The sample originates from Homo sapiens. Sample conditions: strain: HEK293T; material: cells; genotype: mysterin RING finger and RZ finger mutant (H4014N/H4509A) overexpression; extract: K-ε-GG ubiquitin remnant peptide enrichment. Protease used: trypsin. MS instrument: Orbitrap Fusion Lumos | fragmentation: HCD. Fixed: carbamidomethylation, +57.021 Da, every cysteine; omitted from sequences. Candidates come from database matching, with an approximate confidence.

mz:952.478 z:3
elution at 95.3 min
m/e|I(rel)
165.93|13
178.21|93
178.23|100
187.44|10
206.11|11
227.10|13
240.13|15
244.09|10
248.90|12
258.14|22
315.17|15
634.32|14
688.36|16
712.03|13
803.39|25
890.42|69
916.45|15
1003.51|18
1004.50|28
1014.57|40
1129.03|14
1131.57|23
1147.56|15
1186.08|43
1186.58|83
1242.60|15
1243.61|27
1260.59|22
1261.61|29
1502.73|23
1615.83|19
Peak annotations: 240.13 -> b3-18 | 258.14 -> b3 | 315.17 -> int. SLN | 688.36 -> y6 | 803.39 -> y7 | 890.42 -> y8 | 1003.51 -> y9 | 1129.03 -> y18-17^2 | 1131.57 -> y10 | 1186.08 -> y19^2 | 1186.58 -> y19^2 iso1 | 1242.60 -> y11-18 | 1260.59 -> y11 | 1502.73 -> y12 | 1615.83 -> y13
Peptide matches:
  GISLNPEQWSQLK[GG]EQISDIDDAVR - 0.90
Theoretical neutral mass: 2854.4097 Da | Explained intensity: 49% | Taxon: Homo sapiens | Neutral mass: 2854.412 Da | Stretches of unproven order: G1-S3, L4-N5, P6-Q11, I19-R24